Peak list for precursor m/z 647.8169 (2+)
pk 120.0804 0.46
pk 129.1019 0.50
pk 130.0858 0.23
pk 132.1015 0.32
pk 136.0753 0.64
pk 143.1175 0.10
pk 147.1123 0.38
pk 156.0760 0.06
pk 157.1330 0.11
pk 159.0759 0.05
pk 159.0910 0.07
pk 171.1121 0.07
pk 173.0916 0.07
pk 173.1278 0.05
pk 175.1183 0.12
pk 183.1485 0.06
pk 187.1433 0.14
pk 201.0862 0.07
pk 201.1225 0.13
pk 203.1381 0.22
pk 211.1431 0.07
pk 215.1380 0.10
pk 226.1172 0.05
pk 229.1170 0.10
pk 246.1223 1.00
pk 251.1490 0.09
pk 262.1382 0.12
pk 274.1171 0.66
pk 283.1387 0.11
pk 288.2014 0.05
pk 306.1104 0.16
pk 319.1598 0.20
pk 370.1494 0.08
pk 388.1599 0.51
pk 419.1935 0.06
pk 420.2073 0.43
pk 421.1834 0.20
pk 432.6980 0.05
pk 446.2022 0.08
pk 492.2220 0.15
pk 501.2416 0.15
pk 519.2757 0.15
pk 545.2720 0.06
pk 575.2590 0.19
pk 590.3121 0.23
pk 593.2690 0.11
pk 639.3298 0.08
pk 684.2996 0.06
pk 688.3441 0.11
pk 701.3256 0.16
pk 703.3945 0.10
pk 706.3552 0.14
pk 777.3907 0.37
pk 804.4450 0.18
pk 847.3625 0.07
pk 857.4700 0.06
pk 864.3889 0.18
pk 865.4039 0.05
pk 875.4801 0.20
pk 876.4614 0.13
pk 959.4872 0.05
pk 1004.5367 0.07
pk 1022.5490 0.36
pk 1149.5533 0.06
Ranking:
* TGM[Oxidation]LPANYVEAI - very high, 99%
Formula: C57H91N13O19S
Monoisotopic mass: 1293.6275 Da
Precursor mass error: -6.4 ppm
Explained intensity: 17%
Measured neutral mass: 1293.619 Da
Assigned peaks: 136.0753 imm(Y), 132.1015 y1, 203.1381 y2, 864.3889 b8, 306.1104 b3, 701.3256 b7, 847.3625 b8-17, 419.1935 b4, 684.2996 b7-17, 159.0759 b2

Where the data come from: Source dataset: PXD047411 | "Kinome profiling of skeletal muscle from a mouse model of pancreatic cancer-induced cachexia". The sample derives from Mus musculus. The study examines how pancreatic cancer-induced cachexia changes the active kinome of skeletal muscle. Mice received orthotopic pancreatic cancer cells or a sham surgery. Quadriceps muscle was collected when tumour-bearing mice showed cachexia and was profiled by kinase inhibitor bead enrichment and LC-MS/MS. Sample details: strain: C57BL/6J; material: quadriceps muscle; extract: multiplexed kinase inhibitor bead enrichment. Digest: trypsin. Peptides were fragmented with HCD and the spectra were recorded on Q Exactive HF.